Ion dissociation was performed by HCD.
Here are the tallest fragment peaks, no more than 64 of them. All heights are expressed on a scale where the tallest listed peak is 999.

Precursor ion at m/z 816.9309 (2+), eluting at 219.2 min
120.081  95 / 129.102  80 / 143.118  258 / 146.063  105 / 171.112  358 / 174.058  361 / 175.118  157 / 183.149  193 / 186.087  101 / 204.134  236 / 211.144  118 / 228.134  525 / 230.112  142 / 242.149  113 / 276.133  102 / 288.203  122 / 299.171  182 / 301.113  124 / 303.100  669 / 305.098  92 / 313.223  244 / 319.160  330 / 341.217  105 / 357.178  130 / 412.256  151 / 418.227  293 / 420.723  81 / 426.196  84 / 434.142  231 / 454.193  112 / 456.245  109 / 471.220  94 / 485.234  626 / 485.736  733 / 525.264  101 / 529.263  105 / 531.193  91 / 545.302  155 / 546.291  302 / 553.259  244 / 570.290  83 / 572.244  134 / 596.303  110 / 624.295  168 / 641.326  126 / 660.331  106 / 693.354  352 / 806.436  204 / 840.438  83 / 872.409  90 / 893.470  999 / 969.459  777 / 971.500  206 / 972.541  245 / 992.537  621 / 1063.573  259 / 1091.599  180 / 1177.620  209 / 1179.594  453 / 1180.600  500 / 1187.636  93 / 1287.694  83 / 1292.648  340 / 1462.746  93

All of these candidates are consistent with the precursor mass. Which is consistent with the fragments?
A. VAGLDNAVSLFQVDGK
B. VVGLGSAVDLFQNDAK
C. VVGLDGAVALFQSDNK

Result: A, VAGLDNAVSLFQVDGK. Matched b and y ions by option: 18 for A, 1 for B and 0 for C.

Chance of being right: 0.99
Assignments: 204.134 -> y2 | 319.160 -> y3 | 418.227 -> y4 | 546.291 -> y5 | 693.354 -> y6 | 806.436 -> y7 | 893.470 -> y8 | 992.537 -> y9 | 1063.573 -> y10 | 1177.620 -> y11 | 1292.648 -> y12 | 1462.746 -> y14 | 171.112 -> b2 | 228.134 -> b3 | 341.217 -> b4 | 456.245 -> b5 | 570.290 -> b6 | 641.326 -> b7 | 129.102 -> y1-H2O | 529.263 -> y5-NH3 | 553.259 -> b6-NH3 | 624.295 -> b7-NH3 | 143.118 -> a2 | 313.223 -> a4 | 186.087 -> internal NA | 242.149 -> internal AGL | 276.133 -> internal FQ | 301.113 -> internal DNA | 357.178 -> internal AGLD | 120.081 -> imm(F)